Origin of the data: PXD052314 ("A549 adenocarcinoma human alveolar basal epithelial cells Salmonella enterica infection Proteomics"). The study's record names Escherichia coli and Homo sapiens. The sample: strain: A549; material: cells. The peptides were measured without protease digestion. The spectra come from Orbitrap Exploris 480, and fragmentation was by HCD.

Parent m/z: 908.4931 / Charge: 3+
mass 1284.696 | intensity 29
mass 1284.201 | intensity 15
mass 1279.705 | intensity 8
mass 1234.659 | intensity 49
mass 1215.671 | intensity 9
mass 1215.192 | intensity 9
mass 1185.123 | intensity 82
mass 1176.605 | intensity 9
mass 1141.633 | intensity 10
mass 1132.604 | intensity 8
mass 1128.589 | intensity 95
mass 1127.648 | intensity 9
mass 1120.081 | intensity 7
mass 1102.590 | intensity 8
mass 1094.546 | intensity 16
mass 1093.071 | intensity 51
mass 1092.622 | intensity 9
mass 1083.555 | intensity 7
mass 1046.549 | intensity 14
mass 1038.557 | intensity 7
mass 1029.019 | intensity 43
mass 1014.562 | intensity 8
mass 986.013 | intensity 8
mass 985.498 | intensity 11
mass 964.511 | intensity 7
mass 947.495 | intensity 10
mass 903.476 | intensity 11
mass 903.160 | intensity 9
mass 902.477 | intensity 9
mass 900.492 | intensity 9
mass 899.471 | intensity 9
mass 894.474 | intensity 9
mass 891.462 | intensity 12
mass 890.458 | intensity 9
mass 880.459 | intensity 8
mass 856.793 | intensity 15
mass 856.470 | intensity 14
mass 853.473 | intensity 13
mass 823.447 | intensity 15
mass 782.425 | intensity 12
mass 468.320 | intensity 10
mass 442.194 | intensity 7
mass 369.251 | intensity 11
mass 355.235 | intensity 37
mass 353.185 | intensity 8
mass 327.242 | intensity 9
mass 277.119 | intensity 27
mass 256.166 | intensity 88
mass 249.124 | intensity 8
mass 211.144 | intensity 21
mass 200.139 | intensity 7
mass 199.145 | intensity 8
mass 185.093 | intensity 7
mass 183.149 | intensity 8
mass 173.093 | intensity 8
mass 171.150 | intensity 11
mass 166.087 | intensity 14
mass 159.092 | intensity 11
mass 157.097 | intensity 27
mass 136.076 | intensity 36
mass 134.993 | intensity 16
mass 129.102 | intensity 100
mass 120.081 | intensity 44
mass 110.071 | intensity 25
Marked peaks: 166.087 [y1 +F], 442.194 [y3 +FE], 782.425 [y12++], 985.498 [y15++ +YNE], 1029.019 [y16++ +S], 1093.071 [y17++ +K], 1128.589 [y18++ +A], 1185.123 [y19++ +L], 1234.659 [y20++ +V], 823.447 [y20+++], 1284.201 [y21++ +V], 856.470 [y21+++], 157.097 [b2 +GV], 256.166 [b3 +V], 355.235 [b4 +V], 468.320 [b5 +L], 1141.633 [b20++], 1215.192 [b21++ +F], 1279.705 [b22++ +E], 277.119 [y2-H2O], 1120.081 [y18-NH3++], 1176.605 [y19-NH3++], 1014.562 [b10-NH3], 129.102 [a2], 327.242 [a4], 171.150 [VV-CO internal], 199.145 [VV internal], 200.139 [AK internal], 120.081 [imm F], 136.076 [imm Y], 1284.696 [y21++ iso1]
Top hit: GVVVLAKSYNEQRIRQNVQVFEF (firm)
Chemical formula: C123H195N35O35; Precursor error: +0.7 ppm; Share of listed intensity explained: 72%; Bonds covered: 11 of 22; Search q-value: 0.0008; Neutral mass: 2722.457 Da; Stretches of unproven order: G1-V2, Y9-E11, Q12-V20